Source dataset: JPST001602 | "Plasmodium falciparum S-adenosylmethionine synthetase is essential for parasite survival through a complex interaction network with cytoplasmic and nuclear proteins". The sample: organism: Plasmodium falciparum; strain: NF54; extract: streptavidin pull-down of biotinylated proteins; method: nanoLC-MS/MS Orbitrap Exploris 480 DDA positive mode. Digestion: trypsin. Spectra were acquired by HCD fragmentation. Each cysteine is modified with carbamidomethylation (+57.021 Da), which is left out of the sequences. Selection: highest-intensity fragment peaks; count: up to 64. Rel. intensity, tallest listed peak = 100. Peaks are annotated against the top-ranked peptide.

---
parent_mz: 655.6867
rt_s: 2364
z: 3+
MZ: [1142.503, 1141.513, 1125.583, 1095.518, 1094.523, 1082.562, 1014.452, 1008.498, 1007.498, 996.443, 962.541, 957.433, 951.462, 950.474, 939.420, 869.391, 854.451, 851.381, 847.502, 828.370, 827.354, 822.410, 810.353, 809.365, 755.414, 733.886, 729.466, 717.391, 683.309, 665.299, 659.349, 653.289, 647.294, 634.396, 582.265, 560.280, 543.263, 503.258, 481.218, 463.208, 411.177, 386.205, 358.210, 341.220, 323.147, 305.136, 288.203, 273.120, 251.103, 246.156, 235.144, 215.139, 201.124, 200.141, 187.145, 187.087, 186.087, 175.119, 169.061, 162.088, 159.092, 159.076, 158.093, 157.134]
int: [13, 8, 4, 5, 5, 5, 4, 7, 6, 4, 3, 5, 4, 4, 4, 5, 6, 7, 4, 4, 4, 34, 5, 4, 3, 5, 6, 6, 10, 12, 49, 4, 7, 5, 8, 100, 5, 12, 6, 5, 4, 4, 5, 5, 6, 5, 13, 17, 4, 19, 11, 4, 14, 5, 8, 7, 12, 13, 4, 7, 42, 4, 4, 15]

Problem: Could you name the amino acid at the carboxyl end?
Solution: Arginine, i.e. R.

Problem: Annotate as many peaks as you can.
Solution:
175.119,y1
288.203,y2
717.391,y7
854.451,y8
1082.562,y10
733.886,y14++
159.076,b2
273.120,b3
386.205,b4
158.093,y1-NH3
659.349,b13-H2O++
358.210,a4

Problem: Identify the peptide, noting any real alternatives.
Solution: ASNILGDVLDIHSGGIDLR (high, 99%)

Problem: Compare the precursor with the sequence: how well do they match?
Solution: With a calculated m/z of 655.6848, the error comes to +2.8 ppm.

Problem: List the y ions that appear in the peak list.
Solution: y1, y2, y7, y8, y10 and y14.

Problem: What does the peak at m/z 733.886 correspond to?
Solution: m/z 733.886, ion y14++, the last 14 residues (GDVLDIHSGGIDLR), charge 2+.

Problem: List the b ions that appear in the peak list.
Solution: b2, b3 and b4.